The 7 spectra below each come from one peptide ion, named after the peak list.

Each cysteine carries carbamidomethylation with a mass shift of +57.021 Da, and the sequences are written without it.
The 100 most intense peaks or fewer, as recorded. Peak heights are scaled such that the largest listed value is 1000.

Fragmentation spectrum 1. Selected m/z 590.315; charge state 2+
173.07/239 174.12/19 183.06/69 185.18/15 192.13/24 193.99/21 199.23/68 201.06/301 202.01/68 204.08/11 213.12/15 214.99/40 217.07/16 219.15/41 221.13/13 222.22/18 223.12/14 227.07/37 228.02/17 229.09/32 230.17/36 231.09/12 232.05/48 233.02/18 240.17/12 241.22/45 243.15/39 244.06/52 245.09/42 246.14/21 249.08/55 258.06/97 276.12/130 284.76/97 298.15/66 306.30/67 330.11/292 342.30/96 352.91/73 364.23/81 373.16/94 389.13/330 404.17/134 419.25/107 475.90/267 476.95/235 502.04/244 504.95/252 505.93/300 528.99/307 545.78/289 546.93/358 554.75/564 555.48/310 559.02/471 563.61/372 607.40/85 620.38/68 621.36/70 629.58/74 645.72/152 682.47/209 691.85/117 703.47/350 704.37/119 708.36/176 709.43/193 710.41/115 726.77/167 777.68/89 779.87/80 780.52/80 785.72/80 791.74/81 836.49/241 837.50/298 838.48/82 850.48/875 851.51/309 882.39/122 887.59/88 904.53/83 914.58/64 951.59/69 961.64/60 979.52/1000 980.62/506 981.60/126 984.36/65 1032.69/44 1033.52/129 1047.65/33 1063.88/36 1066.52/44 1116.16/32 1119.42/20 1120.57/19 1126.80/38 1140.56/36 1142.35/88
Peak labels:
y8 979.52
y7 850.48
y8 M+1 980.62
y9^2+ 546.93
y6 703.47
y3 389.13
y7 M+1 851.51
b2 201.06
b3 330.11
y4 502.04
a2 173.07
y2 276.12
b9 1033.52
y6 M+1 704.37
y2-H2O 258.06
b8 904.53
b2-H2O 183.06
Candidate sequences: {"SLEFNSIIEK": "very strong"}
Modifications: none
Intensity explained: 39%

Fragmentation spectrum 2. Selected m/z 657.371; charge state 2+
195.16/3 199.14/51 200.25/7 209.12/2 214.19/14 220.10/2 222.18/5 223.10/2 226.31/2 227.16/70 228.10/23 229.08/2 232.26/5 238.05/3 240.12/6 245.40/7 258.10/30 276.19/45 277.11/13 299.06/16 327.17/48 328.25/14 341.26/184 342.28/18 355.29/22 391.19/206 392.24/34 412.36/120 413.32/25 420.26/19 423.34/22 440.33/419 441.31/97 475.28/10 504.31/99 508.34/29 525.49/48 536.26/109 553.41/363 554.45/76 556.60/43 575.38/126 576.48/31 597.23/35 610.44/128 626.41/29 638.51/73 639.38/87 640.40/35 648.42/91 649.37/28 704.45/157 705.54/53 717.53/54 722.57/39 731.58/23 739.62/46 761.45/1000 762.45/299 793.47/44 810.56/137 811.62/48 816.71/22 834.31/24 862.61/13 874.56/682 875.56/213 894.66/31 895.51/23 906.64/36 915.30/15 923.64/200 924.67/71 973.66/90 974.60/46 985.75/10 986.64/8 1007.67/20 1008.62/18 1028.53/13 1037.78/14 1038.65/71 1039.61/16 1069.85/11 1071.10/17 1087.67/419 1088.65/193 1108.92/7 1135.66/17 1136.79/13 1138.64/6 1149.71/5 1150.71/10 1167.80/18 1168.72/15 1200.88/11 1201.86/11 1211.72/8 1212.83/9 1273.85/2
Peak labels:
y7 761.45
y8 874.56
b4 440.33
y10 1087.67
b5 553.41
y7 M+1 762.45
y8 M+1 875.56
y3 391.19
b9 923.64
y10 M+1 1088.65
b3 341.26
y6 704.45
b8 810.56
b6 610.44
y5 575.38
a4 412.36
y4 504.31
b4 M+1 441.31
prec-H2O^2+ 648.42
y9 973.66
b5 M+1 554.45
b9 M+1 924.67
b10 1038.65
b2 227.16
y6 M+1 705.54
a5 525.49
b8 M+1 811.62
y9 M+1 974.60
b7 739.62
y2 276.19
b8-NH3 793.47
b7-NH3 722.57
b9-NH3 906.64
y3 M+1 392.24
y5 M+1 576.48
b4-NH3 423.34
b10 M+1 1039.61
Candidate sequences: {"IINVIGEAIDEK": "very strong"}
Modifications: none
Intensity explained: 83%

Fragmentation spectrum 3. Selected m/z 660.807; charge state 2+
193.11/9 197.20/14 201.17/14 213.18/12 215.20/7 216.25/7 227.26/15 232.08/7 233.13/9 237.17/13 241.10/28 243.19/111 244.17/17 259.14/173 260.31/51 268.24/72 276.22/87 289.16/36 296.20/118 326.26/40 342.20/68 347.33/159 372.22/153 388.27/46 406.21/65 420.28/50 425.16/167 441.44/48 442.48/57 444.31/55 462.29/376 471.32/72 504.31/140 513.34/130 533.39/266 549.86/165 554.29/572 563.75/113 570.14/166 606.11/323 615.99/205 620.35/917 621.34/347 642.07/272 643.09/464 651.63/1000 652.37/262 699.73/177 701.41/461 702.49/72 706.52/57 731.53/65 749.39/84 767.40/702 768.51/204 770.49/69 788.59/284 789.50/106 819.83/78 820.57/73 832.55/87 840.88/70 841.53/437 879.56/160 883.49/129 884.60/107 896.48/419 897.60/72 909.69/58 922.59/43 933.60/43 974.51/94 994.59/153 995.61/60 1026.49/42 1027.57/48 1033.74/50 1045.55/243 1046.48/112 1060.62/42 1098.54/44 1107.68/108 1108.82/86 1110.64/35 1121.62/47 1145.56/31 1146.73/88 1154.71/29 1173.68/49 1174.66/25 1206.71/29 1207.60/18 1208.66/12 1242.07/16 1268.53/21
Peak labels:
prec-H2O^2+ 651.63
y6 620.35
y7 767.40
b5 554.29
b6 701.41
b8-H2O 841.53
y8 896.48
y4 462.29
y6 M+1 621.34
y5 533.39
b10 1045.55
y7 M+1 768.51
y2-NH3 259.14
b4 425.16
y10^2+ 570.14
y3 347.33
y9-H2O^2+ 504.31
y9^2+ 513.34
b3 296.20
b10 M+1 1046.48
b9 974.51
y2 276.22
y7-H2O 749.39
b6 M+1 702.49
y8 M+1 897.60
a3 268.24
b7-H2O 770.49
y4-H2O 444.31
b10-H2O 1027.57
y10-NH3 1121.62
Candidate sequences: {"(-17.03)-QAIEEFSADATR": "very strong"}
Modifications: cyclisation to pyroglutamate on the N-terminus
Intensity explained: 60%

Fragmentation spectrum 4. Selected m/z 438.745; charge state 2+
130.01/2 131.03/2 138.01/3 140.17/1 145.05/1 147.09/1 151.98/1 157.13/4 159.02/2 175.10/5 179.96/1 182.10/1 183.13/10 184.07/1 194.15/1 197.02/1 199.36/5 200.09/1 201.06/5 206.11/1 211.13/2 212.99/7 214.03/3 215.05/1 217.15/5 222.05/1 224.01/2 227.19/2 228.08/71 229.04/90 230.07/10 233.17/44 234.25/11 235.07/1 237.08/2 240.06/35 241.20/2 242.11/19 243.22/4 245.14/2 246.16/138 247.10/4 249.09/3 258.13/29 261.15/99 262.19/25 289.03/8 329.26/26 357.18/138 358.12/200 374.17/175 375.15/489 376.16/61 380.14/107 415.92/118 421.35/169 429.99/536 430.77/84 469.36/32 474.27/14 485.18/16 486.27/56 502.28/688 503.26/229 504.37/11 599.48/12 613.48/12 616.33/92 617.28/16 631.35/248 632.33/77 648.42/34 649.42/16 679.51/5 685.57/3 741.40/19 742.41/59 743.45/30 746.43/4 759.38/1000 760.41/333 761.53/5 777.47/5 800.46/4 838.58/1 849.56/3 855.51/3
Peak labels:
b6 759.38
b4 502.28
prec-H2O^2+ 429.99
y3 375.15
b6 M+1 760.41
b5 631.35
y4 503.26
y3-NH3 358.12
b3 374.17
y2 246.16
y3-H2O or b3-NH3 357.18
b2 261.15
y5 616.33
y2-NH3 229.04
b5 M+1 632.33
y2-H2O 228.08
y3 M+1 376.16
b6-NH3 742.41
y4-NH3 486.27
a2 233.17
b6-NH3 M+1 743.45
y5 M+1 617.28
y4 M+1 504.37
Candidate sequences: {"FLLQEQV": "strong"}
Modifications: none
Intensity explained: 84%

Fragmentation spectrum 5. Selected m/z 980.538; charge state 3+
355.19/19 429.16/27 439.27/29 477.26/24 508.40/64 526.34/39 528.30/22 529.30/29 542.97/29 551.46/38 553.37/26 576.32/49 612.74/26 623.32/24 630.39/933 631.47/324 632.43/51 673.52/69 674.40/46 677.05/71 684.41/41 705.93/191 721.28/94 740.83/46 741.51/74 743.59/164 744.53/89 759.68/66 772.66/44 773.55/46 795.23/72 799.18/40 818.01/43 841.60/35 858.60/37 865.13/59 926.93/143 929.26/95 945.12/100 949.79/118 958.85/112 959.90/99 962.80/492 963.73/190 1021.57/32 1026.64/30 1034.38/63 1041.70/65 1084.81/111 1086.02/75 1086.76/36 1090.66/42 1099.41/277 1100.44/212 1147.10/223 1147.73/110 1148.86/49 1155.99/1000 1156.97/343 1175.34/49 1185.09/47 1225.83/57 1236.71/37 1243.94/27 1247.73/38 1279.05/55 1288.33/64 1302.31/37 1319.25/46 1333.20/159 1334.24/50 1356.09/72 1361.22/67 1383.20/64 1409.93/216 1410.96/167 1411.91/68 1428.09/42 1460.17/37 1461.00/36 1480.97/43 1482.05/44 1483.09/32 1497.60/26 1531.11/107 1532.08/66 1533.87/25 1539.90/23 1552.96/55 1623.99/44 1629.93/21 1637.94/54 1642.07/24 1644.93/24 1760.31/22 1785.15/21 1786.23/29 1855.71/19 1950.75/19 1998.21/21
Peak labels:
b23^2+ 1155.99
y6 630.39
y19^2+ 962.80
y6 M+1 631.47
b22^2+ 1099.41
b23-H2O^2+ or b23-NH3^2+ 1147.10
y13 1409.93
y13 M+1 1410.96
y7 743.59
b27^2+ 1333.20
y10 or y21^2+ 1084.81
b16 1531.11
y7 M+1 744.53
b7 673.52
b16 M+1 1532.08
b6 576.32
b8 772.66
y14 M+1 1482.05
y14 1480.97
b25^2+ 1247.73
y10^2+ 542.97
Candidate sequences: {"VFSGGKPVPFTAASLAPEVQNVIPSGLTR": "strong"}
Modifications: none
Intensity explained: 50%

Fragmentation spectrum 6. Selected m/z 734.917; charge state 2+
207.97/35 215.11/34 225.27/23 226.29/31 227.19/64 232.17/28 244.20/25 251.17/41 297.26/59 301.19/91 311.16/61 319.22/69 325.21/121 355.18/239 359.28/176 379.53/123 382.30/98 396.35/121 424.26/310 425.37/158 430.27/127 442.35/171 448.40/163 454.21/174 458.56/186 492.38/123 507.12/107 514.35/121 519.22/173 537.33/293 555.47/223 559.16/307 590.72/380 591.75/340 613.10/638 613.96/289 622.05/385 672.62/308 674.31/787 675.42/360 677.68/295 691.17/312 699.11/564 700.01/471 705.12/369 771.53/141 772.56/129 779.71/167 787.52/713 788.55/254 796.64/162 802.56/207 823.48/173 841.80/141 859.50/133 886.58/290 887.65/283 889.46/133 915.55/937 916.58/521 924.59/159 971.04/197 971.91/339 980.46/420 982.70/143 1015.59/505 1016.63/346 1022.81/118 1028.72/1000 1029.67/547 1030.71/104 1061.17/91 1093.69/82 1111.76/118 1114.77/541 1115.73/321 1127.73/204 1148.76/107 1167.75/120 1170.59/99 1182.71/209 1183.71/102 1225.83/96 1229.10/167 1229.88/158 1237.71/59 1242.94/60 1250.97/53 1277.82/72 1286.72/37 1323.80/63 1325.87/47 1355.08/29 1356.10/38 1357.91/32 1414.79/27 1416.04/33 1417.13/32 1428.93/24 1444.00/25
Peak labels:
y6 674.31
y10 1114.77
y9 1015.59
y11^2+ 622.05
y6 M+1 675.42
y9 M+1 1016.63
y10 M+1 1115.73
y8 886.58
b3 355.18
a5 555.47
b4 454.21
y4 448.40
y7 771.53
y4-H2O 430.27
y3-H2O 301.19
y3 319.22
b2 227.19
Candidate sequences: {"LLQVEDPLLEATK": "very strong"}
Modifications: none
Intensity explained: 23%

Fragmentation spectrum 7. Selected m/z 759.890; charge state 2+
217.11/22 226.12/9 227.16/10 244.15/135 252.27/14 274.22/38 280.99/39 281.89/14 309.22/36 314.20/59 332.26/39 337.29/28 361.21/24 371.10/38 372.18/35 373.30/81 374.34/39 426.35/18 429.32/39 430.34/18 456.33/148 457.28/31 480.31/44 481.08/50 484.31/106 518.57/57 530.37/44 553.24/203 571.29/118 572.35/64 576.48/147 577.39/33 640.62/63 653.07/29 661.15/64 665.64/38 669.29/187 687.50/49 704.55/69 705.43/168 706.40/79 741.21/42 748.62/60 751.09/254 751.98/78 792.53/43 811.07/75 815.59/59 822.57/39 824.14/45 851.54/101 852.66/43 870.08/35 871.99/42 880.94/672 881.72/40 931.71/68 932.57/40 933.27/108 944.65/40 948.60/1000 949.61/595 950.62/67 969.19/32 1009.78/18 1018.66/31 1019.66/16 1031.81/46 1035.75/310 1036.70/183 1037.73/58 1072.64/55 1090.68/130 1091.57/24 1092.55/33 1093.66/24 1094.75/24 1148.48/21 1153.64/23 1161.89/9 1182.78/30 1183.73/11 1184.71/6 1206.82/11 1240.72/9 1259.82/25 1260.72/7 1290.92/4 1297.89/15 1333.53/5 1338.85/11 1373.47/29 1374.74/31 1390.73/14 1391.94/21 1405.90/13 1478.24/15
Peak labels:
y8 948.60
y8 M+1 949.61
y9 1035.75
prec-H2O^2+ 751.09
b6-H2O 553.24
y12^2+ 669.29
y9 M+1 1036.70
a5 456.33
y5 576.48
y2 244.15
b10 1090.68
b6 571.29
b5 484.31
y7 851.54
b8 815.59
b10-H2O 1072.64
y6-NH3 687.50
y7 M+1 852.66
y4 429.32
a4 309.22
y5 M+1 577.39
y9-NH3 1018.66
y10 1182.78
b4 337.29
b10 M+1 1091.57
y9-NH3 M+1 1019.66
y10 M+1 1183.73
Candidate sequences: {"(-17.03)-QAGPFSPFQFGKPK": "very strong"}
Modifications: cyclisation to pyroglutamate on the N-terminus
Intensity explained: 55%

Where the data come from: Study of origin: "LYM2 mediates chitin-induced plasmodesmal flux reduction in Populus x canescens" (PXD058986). Material from Populus tremula x Populus alba was analysed. Peptides were produced with trypsin as the protease. Instrument for these spectra: LTQ Orbitrap Velos. Fragments were measured at unit resolution, so match them within 0.5 m/z.